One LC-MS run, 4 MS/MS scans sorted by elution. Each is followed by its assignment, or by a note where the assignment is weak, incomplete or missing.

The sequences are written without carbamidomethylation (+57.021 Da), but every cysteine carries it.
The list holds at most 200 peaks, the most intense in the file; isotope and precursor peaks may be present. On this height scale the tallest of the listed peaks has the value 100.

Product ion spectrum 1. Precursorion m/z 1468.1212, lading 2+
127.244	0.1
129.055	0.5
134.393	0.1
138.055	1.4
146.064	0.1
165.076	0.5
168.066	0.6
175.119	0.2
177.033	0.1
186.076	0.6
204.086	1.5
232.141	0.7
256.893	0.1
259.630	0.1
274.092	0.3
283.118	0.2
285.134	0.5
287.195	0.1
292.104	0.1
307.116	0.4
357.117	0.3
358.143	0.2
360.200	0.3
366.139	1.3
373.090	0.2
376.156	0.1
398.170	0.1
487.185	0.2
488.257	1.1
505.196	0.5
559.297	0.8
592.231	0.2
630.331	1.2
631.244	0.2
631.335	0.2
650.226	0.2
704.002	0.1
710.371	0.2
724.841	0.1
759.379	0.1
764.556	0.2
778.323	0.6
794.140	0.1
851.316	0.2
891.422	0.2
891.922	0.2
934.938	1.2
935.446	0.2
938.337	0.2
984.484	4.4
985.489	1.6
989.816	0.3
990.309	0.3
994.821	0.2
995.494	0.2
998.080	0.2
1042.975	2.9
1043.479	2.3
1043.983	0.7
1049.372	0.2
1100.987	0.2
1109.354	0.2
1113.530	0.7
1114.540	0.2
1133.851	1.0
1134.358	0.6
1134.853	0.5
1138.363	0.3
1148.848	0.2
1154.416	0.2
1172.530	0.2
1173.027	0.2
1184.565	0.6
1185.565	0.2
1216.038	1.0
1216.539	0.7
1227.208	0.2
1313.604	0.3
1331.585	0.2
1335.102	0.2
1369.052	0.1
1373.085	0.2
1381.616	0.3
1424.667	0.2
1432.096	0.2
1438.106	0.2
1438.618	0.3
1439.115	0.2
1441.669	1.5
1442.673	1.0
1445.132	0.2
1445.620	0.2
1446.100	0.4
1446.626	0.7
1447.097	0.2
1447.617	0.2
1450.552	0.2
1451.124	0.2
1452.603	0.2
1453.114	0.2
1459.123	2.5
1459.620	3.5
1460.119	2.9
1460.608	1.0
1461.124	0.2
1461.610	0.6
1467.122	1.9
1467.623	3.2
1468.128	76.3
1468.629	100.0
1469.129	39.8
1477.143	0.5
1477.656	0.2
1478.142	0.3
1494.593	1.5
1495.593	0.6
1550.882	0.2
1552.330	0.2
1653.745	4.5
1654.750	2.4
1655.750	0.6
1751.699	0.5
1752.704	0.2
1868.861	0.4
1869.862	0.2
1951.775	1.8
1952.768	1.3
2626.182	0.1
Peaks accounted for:
- 175.12: y1 +R
- 232.14: y2 +G
- 360.20: y3 +Q
- 488.26: y5 +GA
- 559.30: y6 +A
- 630.33: y7 +A
- 759.38: y8 +E
- 984.48: y10 +PQ
- 1113.53: y11 +E
- 1184.57: y12 +A
- 1313.60: y13 +E
- 1441.67: y14 +Q
- 1653.75: y16 +PD
- 891.42: y17^2 +K
- 1868.86: y18 +S
- 934.94: y18^2
- 1042.98: y20^2 +SE
- 1172.53: y23^2 +GSD
- 1216.04: y24^2 +S
- 1381.62: y27^2 +TTE
- 376.16: b3 +[+42.0106]-MTT
- 505.20: b4 +E
- 592.23: b5 +S
- 851.32: b8 +GSD
- 938.34: b9 +S
- 1154.42: b11 +ES
- 1494.59: b14 +KPD
- 1751.70: b16 +QE
- 1951.78: b18 +AE
- 1424.67: y14-NH3
- 1373.09: y27-NH3^2
- 358.14: b3-H2O
- 487.19: b4-H2O
- 631.24: b6-H2O
- 1049.37: b10-H2O
- 146.06: a1
- 1459.12: p-H2O^2
- 1468.13: p^2
- 631.34: y7 13C
- 891.92: y17^2 13C
- 935.45: y18^2 13C
- 985.49: y10 13C
- 1043.48: y20^2 13C
- 1043.98: y20^2 13C2
- 1114.54: y11 13C
- 1173.03: y23^2 13C
- 1185.57: y12 13C
- 1216.54: y24^2 13C
- 1442.67: y14 13C
- 1459.62: p-H2O^2 13C
- 1460.12: p-H2O^2 13C2
- 1460.61: p-H2O^2 13C3
- 1468.63: p^2 13C
- 1469.13: p^2 13C2
- 1495.59: b14 13C
- 1654.75: y16 13C
- 1655.75: y16 13C2
- 1752.70: b16 13C
- 1869.86: y18 13C
- 1952.77: b18 13C
Rank 1: [+42.0106]-MTTESGSDSESKPDQEAEPQEAAGAQGR [fairly confident]
Protein match: Band 4.1-like protein 3 (EPB41L3, Q9Y2J2); Protein positions: 1-28; Species: Homo sapiens

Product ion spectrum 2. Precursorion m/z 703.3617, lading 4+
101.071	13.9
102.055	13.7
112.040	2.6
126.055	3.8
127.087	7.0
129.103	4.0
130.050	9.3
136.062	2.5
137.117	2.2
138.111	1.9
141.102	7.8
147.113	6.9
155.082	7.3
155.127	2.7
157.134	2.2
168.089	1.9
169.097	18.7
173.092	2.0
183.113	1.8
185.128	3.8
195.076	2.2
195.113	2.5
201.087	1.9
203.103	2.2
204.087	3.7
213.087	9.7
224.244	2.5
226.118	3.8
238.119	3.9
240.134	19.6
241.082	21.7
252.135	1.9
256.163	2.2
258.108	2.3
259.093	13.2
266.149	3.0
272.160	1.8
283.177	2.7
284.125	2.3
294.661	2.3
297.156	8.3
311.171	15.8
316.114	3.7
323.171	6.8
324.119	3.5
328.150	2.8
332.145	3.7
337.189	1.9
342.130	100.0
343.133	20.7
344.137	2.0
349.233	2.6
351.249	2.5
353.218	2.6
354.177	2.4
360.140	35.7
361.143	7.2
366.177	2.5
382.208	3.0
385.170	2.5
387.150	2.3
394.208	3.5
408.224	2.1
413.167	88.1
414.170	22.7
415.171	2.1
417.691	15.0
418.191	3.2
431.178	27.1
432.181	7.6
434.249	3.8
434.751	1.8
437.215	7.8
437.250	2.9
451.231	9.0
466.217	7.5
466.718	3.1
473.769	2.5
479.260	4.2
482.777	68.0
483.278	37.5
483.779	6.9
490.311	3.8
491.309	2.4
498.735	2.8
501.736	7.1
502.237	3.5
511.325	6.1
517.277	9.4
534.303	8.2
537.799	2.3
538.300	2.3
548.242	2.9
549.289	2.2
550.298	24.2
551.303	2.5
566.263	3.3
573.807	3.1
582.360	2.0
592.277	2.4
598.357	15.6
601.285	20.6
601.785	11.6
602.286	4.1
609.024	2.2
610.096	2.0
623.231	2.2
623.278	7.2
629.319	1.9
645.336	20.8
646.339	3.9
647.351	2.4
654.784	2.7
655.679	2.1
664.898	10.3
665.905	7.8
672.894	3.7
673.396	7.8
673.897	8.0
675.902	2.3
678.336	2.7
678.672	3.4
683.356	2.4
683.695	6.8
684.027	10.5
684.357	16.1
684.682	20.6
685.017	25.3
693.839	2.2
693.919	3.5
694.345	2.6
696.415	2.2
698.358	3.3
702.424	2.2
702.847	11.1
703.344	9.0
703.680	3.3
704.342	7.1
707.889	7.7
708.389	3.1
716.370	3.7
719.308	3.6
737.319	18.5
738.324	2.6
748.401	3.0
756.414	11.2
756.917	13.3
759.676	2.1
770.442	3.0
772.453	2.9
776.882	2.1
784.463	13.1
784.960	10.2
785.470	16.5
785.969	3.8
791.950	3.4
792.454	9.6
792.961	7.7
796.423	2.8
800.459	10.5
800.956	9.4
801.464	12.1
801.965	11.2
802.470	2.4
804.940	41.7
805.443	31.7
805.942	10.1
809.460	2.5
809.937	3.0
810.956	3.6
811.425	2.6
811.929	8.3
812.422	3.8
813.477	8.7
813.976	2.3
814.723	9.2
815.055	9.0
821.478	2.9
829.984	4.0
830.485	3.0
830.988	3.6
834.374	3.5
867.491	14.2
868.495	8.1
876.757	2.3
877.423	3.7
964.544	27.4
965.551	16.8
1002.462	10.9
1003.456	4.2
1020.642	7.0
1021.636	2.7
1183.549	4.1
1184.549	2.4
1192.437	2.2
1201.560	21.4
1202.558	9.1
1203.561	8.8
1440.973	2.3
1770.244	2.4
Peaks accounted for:
- 147.11: y1 +K
- 598.36: y6
- 770.44: y8 +TA
- 867.49: y9 +P
- 434.25: y9^2
- 964.54: y10 +P
- 482.78: y10^2
- 707.89: y14^2
- 756.41: y15^2 +P
- 804.94: y16^2 +P
- 155.08: b2 +GP
- 252.14: b3 +P
- 366.18: b5 +GG
- 437.22: b6 +A
- 623.28: b8 +GE
- 737.32: b10 +GG
- 834.37: b11 +P
- 1002.46: b13 +PA
- 1201.56: b15 +QA
- 129.10: y1-H2O
- 473.77: y10-H2O^2
- 537.80: y11-H2O^2
- 796.42: y16-NH3^2
- 719.31: b10-H2O
- 1183.55: b15-H2O
- 127.09: a2
- 258.11: internal-AGE
- 266.15: internal-PPA
- 297.16: internal-PAQ
- 323.17: internal-PPQ
- 354.18: internal-PQQ
- 394.21: internal-PPAQ
- 451.23: internal-PPQQ
- 517.28: internal-PPPPQ
- 645.34: internal-PPPPQQ
- 101.07: Q immonium
- 102.06: E immonium
- 434.75: y9^2 13C
- 483.28: y10^2 13C
- 483.78: y10^2 13C2
- 538.30: y11-H2O^2 13C
- 646.34: internal-PPPPQQ 13C
- 708.39: y14^2 13C
- 738.32: b10 13C
- 756.92: y15^2 13C
- 805.44: y16^2 13C
- 805.94: y16^2 13C2
- 868.50: y9 13C
- 965.55: y10 13C
- 1003.46: b13 13C
- 1184.55: b15-H2O 13C
- 1202.56: b15 13C
- 1203.56: b15 13C2
Rank 1: GPPGGAGEGGPPAQAPPPPQQPPTAPPSGLK via the M+1 peak [fairly confident]
Protein match: B-cell CLL/lymphoma 9-like protein (BCL9L, Q86UU0); Protein positions: 433-463; Species: Homo sapiens

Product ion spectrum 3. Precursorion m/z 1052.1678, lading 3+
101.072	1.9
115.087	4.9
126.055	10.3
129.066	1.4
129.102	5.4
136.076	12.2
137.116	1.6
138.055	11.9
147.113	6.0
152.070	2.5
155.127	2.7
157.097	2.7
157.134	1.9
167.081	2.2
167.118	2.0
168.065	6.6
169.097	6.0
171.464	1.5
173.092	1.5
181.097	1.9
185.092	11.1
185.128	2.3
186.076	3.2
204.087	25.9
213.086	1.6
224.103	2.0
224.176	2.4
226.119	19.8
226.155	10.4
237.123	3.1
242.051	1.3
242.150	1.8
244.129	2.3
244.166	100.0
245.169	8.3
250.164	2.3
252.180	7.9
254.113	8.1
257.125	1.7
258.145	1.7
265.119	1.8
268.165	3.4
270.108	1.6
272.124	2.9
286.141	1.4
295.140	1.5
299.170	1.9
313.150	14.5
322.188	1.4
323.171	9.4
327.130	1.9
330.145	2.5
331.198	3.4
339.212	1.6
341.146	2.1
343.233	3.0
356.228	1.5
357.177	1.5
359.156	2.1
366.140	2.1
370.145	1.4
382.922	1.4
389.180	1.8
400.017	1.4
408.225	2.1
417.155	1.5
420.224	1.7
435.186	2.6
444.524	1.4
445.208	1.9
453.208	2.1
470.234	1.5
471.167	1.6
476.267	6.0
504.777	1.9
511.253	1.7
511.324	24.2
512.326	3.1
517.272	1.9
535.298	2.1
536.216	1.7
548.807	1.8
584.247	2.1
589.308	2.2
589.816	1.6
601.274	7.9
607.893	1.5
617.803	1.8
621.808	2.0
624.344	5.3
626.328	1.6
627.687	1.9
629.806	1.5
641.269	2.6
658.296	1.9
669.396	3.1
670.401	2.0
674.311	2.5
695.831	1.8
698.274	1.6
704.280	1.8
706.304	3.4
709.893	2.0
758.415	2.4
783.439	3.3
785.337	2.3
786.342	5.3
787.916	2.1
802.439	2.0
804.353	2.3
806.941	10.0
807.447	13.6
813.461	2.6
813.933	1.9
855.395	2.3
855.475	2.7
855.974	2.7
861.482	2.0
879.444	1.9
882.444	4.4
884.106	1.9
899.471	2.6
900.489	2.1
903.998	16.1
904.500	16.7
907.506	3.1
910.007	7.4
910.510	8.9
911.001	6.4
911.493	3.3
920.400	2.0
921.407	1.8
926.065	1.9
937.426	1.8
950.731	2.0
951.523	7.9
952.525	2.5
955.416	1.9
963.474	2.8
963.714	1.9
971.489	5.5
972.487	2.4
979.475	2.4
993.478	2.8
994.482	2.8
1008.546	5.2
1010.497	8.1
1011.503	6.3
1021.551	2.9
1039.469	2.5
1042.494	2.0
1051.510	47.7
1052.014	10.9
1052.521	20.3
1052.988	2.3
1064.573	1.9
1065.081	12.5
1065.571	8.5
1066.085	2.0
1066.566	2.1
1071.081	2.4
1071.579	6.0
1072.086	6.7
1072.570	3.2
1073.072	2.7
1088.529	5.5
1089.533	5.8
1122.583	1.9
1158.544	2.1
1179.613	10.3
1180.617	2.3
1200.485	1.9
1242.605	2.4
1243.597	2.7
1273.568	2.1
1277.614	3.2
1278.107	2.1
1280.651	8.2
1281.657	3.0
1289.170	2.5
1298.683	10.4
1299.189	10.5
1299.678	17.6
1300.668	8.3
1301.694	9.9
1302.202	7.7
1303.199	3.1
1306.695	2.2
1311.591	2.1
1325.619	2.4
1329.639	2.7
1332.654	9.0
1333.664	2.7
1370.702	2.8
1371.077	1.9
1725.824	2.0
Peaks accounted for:
- 147.11: y1 +K
- 244.17: y2 +P
- 343.23: y3 +V
- 511.32: y5 +PA
- 669.40: y7 +GT
- 783.44: y8 +N
- 951.52: y10 +PA
- 476.27: y10^2
- 1008.55: y11 +G
- 504.78: y11^2
- 1122.58: y13 +GG
- 1179.61: y14 +G
- 1280.65: y15 +T
- 185.13: b2 +AI
- 299.17: b3 +N
- 470.23: b5 +GN
- 601.27: b6 +M
- 658.30: b7 +G
- 129.10: y1-H2O
- 226.16: y2-H2O
- 167.12: b2-H2O
- 453.21: b5-NH3
- 584.25: b6-NH3
- 641.27: b7-NH3
- 1325.62: b14-NH3
- 157.13: a2
- 226.12: internal-GPA
- 268.17: internal-PAV
- 357.18: internal-GPTT
- 417.16: internal-NGNM
- 245.17: y2 13C
- 512.33: y5 13C
- 670.40: y7 13C
- 952.53: y10 13C
- 1180.62: y14 13C
- 1281.66: y15 13C
Rank 1: AINGNMGPTTSLNASNSNETGGGGPANGTPAVPK via the M+1 peak [leaning]

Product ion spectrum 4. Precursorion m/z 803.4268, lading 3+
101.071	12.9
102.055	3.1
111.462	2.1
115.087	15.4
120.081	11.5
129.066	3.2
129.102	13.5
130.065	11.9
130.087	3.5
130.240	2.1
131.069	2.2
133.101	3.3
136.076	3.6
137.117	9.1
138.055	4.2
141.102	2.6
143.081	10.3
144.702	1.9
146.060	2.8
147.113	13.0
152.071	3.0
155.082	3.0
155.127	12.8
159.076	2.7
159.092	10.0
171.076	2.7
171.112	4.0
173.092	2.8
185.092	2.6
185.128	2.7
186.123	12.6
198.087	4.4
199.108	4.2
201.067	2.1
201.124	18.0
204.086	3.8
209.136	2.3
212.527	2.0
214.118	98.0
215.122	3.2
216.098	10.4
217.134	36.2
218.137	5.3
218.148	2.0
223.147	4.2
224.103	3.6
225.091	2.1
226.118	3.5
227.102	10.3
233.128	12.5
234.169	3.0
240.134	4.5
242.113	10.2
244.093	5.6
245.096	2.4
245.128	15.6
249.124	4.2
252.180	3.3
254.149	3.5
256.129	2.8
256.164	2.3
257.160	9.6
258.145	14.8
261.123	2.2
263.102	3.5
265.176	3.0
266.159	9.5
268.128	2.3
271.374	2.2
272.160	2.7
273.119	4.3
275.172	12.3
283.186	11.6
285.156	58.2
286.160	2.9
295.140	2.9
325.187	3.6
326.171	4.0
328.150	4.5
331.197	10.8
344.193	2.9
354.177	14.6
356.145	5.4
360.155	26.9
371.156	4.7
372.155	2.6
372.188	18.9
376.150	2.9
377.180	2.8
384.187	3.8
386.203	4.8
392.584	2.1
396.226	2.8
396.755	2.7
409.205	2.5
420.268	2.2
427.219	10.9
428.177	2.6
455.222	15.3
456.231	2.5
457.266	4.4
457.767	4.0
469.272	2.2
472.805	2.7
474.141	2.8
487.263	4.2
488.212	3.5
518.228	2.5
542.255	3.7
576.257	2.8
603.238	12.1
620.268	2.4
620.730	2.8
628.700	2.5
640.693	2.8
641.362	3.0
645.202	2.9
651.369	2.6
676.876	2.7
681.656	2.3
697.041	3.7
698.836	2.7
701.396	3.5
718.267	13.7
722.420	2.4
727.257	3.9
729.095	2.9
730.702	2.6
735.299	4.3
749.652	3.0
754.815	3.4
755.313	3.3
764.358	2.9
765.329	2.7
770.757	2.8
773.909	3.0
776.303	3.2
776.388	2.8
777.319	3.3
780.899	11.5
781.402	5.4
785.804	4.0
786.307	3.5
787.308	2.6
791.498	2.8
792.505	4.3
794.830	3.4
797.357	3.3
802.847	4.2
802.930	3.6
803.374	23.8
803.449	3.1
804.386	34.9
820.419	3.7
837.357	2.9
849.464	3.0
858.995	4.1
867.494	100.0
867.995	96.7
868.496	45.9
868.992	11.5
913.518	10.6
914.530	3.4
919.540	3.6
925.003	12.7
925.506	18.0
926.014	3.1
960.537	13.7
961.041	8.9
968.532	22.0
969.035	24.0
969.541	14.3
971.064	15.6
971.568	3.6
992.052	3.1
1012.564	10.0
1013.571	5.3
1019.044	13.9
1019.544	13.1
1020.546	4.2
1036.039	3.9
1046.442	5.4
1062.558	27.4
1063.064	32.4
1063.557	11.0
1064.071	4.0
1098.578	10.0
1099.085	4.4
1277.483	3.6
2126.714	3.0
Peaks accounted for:
- 147.11: y1 +K
- 331.20: y3 +PS
- 1012.56: y10
- 867.49: y17^2
- 925.00: y18^2 +D
- 1019.04: y20^2 +TS
- 1062.56: y21^2 +S
- 214.12: b2 +[+43.0058]-GI
- 285.16: b3 +A
- 372.19: b4 +S
- 129.10: y1-H2O
- 130.09: y1-NH3
- 354.18: b4-H2O
- 455.22: b5-H2O
- 542.26: b6-H2O
- 186.12: a2
- 257.16: a3
- 344.19: a4
- 155.08: internal-TA-H2O
- 159.08: internal-AS
- 171.11: internal-PT-CO
- 173.09: internal-TA
- 185.09: internal-PS
- 185.13: internal-IA
- 199.11: internal-PT
- 254.15: internal-IAS-H2O
- 272.16: internal-IAS
- 384.19: internal-PTAN
- 215.12: b2 13C
- 286.16: b3 13C
- 868.00: y17^2 13C
- 868.50: y17^2 13C2
- 868.99: y17^2 13C3
- 925.51: y18^2 13C
- 926.01: y18^2 13C2
- 1013.57: y10 13C
- 1019.54: y20^2 13C
- 1063.06: y21^2 13C
- 1063.56: y21^2 13C2
Rank 1: [+43.0058]-GIASTSDPPTANIKPTPVVSTPSK [fairly confident]
Protein match: Nucleoprotein TPR (TPR, P12270); Protein positions: 1657-1680; Species: Homo sapiens

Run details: The material is from Homo sapiens. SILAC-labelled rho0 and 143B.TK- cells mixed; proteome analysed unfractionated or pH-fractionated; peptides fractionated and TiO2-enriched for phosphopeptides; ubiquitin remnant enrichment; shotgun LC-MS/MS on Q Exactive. Recorded for this sample: material: cells; strain: 143B.TK- and its rho0 derivative (mixed); method: SILAC labelling, Q Exactive; silac mix: rho0 cells versus parental 143B.TK- cells. The sample was digested using trypsin. The spectra were recorded with HCD fragmentation.